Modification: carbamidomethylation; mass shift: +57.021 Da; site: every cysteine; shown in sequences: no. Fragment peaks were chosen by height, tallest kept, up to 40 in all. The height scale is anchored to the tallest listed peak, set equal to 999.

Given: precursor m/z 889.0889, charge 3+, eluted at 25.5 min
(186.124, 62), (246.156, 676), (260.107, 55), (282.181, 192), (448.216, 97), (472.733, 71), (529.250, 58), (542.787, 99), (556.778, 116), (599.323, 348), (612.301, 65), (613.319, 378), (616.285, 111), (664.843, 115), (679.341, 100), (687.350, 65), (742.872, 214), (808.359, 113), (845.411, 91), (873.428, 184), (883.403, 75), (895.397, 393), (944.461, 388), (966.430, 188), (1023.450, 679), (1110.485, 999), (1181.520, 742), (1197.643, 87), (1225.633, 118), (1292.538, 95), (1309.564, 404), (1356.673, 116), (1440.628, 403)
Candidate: AREAGMKEAPAIMQASGASCTVSDAR, 99%
Elemental formula: C106H181N35O39S3; Calculated monoisotopic mass: 2664.2418 Da; Source protein: Uncharacterized protein (CCNA_00398, A0A0H3C6R0); Order not fixed by the main ion series: A1-M6, K7-E8, P10-A11, C20-V22, S23-D24, A25-R26
Fragment annotation:
246.156  y2
260.107  internal MQ
282.181  internal PAI
448.216  y4
472.733  b9 2+
556.778  b11 2+
613.319  b12 2+
616.285  b6
742.872  b14 2+
808.359  y7
873.428  b8
883.403  p-NH3 3+
895.397  y8
944.461  b9
966.430  y9
1023.450  y10
1110.485  y11
1181.520  y12
1197.643  a12
1225.633  b12
1292.538  y13-NH3
1309.564  y13
1356.673  b13
1440.628  y14

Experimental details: The sample was taken from Caulobacter vibrioides. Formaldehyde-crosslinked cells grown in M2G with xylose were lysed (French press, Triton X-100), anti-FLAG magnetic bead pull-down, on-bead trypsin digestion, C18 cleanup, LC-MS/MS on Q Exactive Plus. Experimental condition: strain: NA1000 derivative; material: cells; extract: anti-FLAG co-immunoprecipitation after formaldehyde crosslinking. The peptides come from proteins digested with trypsin. Precursors were fragmented using HCD; instrument: Q Exactive Plus.